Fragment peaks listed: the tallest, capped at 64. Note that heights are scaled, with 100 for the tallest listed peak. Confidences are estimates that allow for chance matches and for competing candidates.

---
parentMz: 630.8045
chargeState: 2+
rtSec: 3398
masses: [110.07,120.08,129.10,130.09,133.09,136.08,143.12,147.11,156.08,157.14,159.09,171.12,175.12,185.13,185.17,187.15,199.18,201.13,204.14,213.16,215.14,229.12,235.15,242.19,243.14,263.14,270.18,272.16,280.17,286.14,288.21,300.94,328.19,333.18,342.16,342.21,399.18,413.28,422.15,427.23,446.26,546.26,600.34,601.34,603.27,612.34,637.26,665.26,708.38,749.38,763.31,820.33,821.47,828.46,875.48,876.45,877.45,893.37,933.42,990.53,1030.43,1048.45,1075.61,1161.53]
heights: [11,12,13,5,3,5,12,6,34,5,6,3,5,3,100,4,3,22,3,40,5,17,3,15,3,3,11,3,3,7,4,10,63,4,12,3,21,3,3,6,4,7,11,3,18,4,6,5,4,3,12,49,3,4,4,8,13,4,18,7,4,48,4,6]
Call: VLDLGC(cam)GFGWH
Confidence: 99%
PTMs: carbamidomethylation on C6
Chemical formula: C58H81N15O15S
Theoretical neutral mass: 1259.5757 Da
Precursor mass error: +14.8 ppm
Intensity explained: 71%
Bonds covered: 10 of 10
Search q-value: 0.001
Neutral mass: 1259.594 Da
Order taken from the database: none
Identified fragments:
- a2, 185.17
- b3, 328.19
- y7, 820.33
- y9, 1048.45
- b2, 213.16
- y1, 156.08
- int LD-28, 201.13
- y3, 399.18
- y8, 933.42
- y5, 603.27
- int LD, 229.12
- y6, 763.31
- y2, 342.16
- imm. F, 120.08
- int LG-28, 143.12
- imm. H, 110.07
- int DLG, 286.14
- y4, 546.26
- imm. W, 159.09
- y10, 1161.53
- y9-18, 1030.43
- int LDL, 342.21
- int LG, 171.12

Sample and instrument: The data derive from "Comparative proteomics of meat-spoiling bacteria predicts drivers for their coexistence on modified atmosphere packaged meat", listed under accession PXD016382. Conditions of this sample: material: bacterial cells; medium: meat simulation medium; time: exponential growth phase. Digested with trypsin. The instrument in this experiment was Q Exactive HF-X; ions were fragmented by HCD.